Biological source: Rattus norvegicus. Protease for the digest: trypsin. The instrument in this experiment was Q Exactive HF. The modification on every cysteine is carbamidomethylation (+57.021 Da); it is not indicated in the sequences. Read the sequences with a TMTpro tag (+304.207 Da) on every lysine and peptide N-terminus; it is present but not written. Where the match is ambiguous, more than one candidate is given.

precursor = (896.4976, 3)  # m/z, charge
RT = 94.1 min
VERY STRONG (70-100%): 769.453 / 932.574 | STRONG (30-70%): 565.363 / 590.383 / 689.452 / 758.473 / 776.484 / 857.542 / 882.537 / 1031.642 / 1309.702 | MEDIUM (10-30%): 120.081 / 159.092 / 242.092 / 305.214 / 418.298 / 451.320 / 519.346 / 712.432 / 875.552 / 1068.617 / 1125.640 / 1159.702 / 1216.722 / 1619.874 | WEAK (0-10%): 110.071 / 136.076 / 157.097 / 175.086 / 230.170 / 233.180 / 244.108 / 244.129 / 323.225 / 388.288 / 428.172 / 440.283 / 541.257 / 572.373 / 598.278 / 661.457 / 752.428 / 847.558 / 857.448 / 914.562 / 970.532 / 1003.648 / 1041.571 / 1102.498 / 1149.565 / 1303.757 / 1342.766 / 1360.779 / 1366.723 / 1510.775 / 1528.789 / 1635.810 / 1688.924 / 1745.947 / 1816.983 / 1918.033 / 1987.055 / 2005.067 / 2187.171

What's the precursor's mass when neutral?
The expression (m/z − 1.00728) × 3 evaluates to 2686.471 Da.

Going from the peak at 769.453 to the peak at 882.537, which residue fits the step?
It works out to 113.084, which fits leucine or isoleucine (L/I) (residue mass 113.084).

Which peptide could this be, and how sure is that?
LTAVSVGVQGSGW(+15.99)GWLGFNK (good, 90%)

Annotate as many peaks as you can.
451.320: y1
565.363: y2
712.432: y3
769.453: y4
882.537: y5
1068.617: y6
1125.640: y7
1528.789: y11
418.298: b1
519.346: b2
590.383: b3
689.452: b4
776.484: b5
875.552: b6
932.574: b7
1031.642: b8
1159.702: b9
1216.722: b10
1303.757: b11
1360.779: b12
1619.874: b14
752.428: y4-17
1510.775: y11-18
572.373: b3-18
758.473: b5-18
857.542: b6-18
914.562: b7-18
1342.766: b12-18
661.457: a4
847.558: a6
1003.648: a8
157.097: int(VG)
244.108: int(GW)
244.129: int(SVG)
120.081: imm. F
159.092: imm. W
305.214: tag ion